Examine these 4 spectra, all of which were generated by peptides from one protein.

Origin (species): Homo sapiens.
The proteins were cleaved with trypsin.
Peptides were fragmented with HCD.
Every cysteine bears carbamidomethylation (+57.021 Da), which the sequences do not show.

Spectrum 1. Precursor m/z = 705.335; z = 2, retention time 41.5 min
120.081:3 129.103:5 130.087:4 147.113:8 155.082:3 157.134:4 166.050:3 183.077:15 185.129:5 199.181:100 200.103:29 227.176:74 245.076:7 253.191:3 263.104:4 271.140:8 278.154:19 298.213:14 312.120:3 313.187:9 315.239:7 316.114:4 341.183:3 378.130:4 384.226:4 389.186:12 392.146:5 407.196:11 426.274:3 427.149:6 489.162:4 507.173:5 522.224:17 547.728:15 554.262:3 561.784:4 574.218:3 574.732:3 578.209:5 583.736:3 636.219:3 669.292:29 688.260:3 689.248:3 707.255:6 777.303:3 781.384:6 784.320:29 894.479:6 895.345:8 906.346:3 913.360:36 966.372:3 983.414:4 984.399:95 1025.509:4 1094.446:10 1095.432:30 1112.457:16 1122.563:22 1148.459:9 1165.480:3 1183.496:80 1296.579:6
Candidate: LLAQAEDFDQ[Deamidated]MK, probability 99%
Matched peaks: 147.113 y1 +K, 278.154 y2 +M, 407.196 y3 +Q[Deamidated], 522.224 y4 +D, 669.292 y5 +F, 784.320 y6 +D, 913.360 y7 +E, 984.399 y8 +A, 1112.457 y9 +Q, 1183.496 y10 +A, 1296.579 y11 +L, 227.176 b2 +LL, 298.213 b3 +A, 426.274 b4 +Q, 129.103 y1-H2O, 130.087 y1-NH3, 389.186 y3-H2O, 895.345 y7-H2O, 1094.446 y9-H2O, 1095.432 y9-NH3, 547.728 y9-H2O 2+, 1165.480 y10-H2O, 583.736 y10-NH3 2+, 199.181 a2, 157.134 internal LA-CO, 185.129 internal LA, 200.103 internal AQ, 245.076 internal ED, 263.104 internal DF, 271.140 internal AQA, 313.187 internal LAQ, 316.114 internal AED, 378.130 internal DFD, 384.226 internal LAQA, 392.146 internal EDF, 507.173 internal EDFD, 120.081 immonium F

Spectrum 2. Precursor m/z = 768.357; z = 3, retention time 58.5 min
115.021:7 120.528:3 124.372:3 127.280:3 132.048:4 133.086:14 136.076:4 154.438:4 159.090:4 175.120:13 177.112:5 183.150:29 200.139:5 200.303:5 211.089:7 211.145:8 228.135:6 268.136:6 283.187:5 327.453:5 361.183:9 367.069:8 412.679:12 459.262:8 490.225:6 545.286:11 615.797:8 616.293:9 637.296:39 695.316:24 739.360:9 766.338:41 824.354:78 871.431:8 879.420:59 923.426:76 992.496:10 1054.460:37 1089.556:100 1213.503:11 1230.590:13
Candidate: NHGDVTAEVMCPILEFEADR, probability 99%
Matched peaks: 175.120 y1 +R, 361.183 y3 +AD, 490.225 y4 +E, 637.296 y5 +F, 766.338 y6 +E, 879.420 y7 +L, 992.496 y8 +I, 1089.556 y9 +P, 545.286 y9 2+, 695.316 b7, 824.354 b8 +E, 412.679 b8 2+, 923.426 b9 +V, 1054.460 b10 +M, 616.293 y10-H2O 2+, 183.150 internal PI-CO, 211.145 internal PI

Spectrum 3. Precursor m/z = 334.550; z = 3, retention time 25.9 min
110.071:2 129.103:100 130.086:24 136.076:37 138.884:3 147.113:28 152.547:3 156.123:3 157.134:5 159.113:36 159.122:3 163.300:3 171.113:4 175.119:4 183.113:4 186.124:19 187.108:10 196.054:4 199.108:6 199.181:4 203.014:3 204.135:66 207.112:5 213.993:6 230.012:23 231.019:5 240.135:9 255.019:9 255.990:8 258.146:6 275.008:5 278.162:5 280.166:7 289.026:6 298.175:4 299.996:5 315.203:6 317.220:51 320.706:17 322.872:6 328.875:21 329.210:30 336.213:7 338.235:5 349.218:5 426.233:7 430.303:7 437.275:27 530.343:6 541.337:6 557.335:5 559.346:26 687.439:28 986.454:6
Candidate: KSVKEILGK, probability 99%
Matched peaks: 147.113 y1 +K, 204.135 y2 +G, 317.220 y3 +L, 159.113 y3 2+, 430.303 y4 +I, 559.346 y5 +E, 687.439 y6 +K, 437.275 y8 2+ +SV, 315.203 b3 +KSV, 129.103 y1-H2O, 130.086 y1-NH3, 186.124 y2-H2O, 187.108 y2-NH3, 541.337 y5-H2O, 199.108 b2-NH3, 298.175 b3-NH3, 278.162 b5-NH3 2+, 328.875 prec-NH3 3+, 171.113 internal LG, 240.135 internal KE-H2O, 258.146 internal KE

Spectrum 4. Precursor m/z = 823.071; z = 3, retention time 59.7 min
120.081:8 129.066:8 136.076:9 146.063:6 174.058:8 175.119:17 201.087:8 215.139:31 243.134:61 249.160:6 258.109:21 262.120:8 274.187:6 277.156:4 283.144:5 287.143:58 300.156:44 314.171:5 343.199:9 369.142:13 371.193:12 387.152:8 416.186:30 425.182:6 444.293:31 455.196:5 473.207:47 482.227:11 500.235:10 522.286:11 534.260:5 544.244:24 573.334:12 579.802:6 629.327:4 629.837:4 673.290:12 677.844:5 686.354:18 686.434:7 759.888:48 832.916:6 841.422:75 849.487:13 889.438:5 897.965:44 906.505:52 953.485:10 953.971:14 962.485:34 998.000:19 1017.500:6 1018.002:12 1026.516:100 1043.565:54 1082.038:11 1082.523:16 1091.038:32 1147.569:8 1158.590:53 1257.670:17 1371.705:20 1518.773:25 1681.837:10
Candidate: [Acetyl]-MLEGAELYFNVDHGYLEGLVR, probability 99%
Matched peaks: 175.119 y1 +R, 274.187 y2 +V, 444.293 y4 +GL, 573.334 y5 +E, 849.487 y7 +YL, 906.505 y8 +G, 1043.565 y9 +H, 522.286 y9 2+, 1158.590 y10 +D, 579.802 y10 2+, 1257.670 y11 +V, 629.327 y11 2+, 1371.705 y12 +N, 686.354 y12 2+, 1518.773 y13 +F, 759.888 y13 2+, 1681.837 y14 +Y, 841.422 y14 2+, 897.965 y15 2+ +L, 962.485 y16 2+ +E, 998.000 y17 2+ +A, 1026.516 y18 2+ +G, 1091.038 y19 2+ +E, 1147.569 y20 2+ +L, 174.058 b1 +[Acetyl]-M, 287.143 b2 +L, 416.186 b3 +E, 473.207 b4 +G, 544.244 b5 +A, 673.290 b6 +E, 677.844 y12-NH3 2+, 832.916 y14-NH3 2+, 953.485 y16-H2O 2+, 953.971 y16-NH3 2+, 1017.500 y18-H2O 2+, 1018.002 y18-NH3 2+, 1082.038 y19-H2O 2+, 1082.523 y19-NH3 2+, 455.196 b4-H2O, 146.063 a1, 129.066 internal GA, 201.087 internal AE, 215.139 internal LE-CO, 243.134 internal LE, 249.160 internal LY-CO, 258.109 internal EGA, 262.120 internal FN, 277.156 internal LY, 300.156 internal LEG, 314.171 internal AEL, 371.193 internal LEGA, 387.152 internal EGAE, 425.182 internal YFN, 120.081 immonium F, 136.076 immonium Y

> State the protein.
V-type proton ATPase subunit d 2 (ATP6V0D2, Q8N8Y2).

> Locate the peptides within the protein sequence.
MLEGAELYFNVDHGYLEGLVR (1-21), KSVKEILGK (120-128), NHGDVTAEVMCPILEFEADR (199-218), LLAQAEDFDQMK (254-265).

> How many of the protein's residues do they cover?
Sequence coverage is 18% (62 of 350 residues).